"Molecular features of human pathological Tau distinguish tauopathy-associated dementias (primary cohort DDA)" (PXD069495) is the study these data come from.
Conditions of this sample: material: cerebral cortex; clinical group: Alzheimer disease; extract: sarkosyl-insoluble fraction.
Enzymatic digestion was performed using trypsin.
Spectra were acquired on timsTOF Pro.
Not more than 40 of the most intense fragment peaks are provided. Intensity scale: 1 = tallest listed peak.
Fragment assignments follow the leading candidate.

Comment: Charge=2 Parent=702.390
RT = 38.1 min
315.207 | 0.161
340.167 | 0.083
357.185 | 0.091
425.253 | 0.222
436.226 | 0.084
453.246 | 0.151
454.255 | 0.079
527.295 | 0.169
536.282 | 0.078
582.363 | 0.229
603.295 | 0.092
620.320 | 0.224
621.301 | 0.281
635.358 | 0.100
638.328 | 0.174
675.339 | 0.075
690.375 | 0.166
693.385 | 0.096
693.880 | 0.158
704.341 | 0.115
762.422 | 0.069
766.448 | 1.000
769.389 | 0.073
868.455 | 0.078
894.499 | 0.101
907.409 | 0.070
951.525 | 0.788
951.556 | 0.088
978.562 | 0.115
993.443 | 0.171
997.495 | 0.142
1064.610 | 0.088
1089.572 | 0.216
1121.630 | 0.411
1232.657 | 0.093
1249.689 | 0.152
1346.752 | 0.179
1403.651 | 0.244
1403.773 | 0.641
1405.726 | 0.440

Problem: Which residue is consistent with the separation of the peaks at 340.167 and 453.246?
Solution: Taking the difference yields 113.079, in agreement with leucine or isoleucine (L/I), residue mass 113.084.

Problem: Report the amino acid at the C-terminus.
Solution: K = lysine.

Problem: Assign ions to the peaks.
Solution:
766.448 y(8)
951.525 y(10)
1403.773 prec
1121.630 y(12)
621.301 b(7)-NH3
582.363 y(6)
620.320 b(7)-H2O
425.253 a(5)
1089.572 b(12)
1346.752 y(14)
638.328 b(7)
315.207 y(3)
693.880 prec-NH3 2+
1249.689 y(13)
453.246 b(5)
894.499 y(9)
693.385 prec-H2O 2+
1232.657 y(13)-NH3
1064.610 y(11)
436.226 b(5)-NH3
340.167 b(4)

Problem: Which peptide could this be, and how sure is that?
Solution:
- GPQGLGQPSGPLPAK, very strong, 99%